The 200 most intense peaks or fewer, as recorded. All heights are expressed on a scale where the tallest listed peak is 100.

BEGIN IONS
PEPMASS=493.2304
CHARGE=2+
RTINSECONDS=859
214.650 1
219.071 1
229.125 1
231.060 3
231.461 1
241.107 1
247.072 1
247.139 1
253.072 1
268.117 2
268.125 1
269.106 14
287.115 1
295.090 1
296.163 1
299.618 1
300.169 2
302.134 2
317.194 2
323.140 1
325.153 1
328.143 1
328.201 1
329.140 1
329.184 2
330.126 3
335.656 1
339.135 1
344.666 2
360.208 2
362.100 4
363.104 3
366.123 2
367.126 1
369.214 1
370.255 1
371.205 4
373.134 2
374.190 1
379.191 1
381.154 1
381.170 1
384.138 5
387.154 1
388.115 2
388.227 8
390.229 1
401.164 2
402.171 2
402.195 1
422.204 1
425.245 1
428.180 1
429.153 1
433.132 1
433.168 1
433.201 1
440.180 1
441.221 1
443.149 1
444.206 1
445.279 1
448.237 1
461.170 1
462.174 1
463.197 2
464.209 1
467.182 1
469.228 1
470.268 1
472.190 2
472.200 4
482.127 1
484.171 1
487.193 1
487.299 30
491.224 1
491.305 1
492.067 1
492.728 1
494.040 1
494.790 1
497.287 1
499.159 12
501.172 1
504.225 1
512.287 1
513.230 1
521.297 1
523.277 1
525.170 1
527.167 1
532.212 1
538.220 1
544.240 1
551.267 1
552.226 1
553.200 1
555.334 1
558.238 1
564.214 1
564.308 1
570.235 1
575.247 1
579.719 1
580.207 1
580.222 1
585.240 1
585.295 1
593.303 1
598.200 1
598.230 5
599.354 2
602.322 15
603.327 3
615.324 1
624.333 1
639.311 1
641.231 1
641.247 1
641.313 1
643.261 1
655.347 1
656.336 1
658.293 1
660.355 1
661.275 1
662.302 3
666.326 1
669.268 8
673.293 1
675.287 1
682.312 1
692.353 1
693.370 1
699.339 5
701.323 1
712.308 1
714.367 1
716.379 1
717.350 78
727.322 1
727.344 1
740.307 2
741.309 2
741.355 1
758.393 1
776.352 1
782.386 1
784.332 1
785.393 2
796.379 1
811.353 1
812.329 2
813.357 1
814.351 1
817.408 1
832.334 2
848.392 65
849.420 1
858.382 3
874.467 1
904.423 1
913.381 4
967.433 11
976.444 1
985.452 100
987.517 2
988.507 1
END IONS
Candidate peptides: {"HMDDVAAAR": "99%"}
PTMs: none | Calculated monoisotopic mass: 984.4447 Da | Precursor error: +1.6 ppm | Matched intensity: 71% | Neutral mass: 984.446 Da | Termini: one end was not made by the enzyme | Stretches of unproven order: none
Peak assignments:
  231.060 internal-DD
  241.107 a2
  269.106 b2
  299.618 b5^2
  300.169 y3-17
  317.194 y3
  362.100 internal-MDD
  366.123 b3-18
  367.126 b3-18 iso1
  371.205 y4-17
  384.138 b3
  388.227 y4
  401.164 internal-DDVA
  461.170 internal-MDDV
  470.268 y5-17
  487.299 y5
  499.159 b4
  570.235 a5
  580.222 b5-18
  585.295 y6-17
  598.230 b5
  602.322 y6
  603.327 y6 iso1
  669.268 b6
  699.339 y7-18
  712.308 a7
  717.350 y7
  740.307 b7
  741.309 b7 iso1
  811.353 b8
  848.392 y8
  985.452 precursor

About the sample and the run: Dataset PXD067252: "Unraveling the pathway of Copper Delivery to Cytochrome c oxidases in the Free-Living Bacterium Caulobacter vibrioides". The sample under study is from Caulobacter vibrioides NA1000. Sample conditions: strain: NA1000; material: whole cells. Cleavage enzyme: trypsin. MS/MS acquired on timsTOF Pro.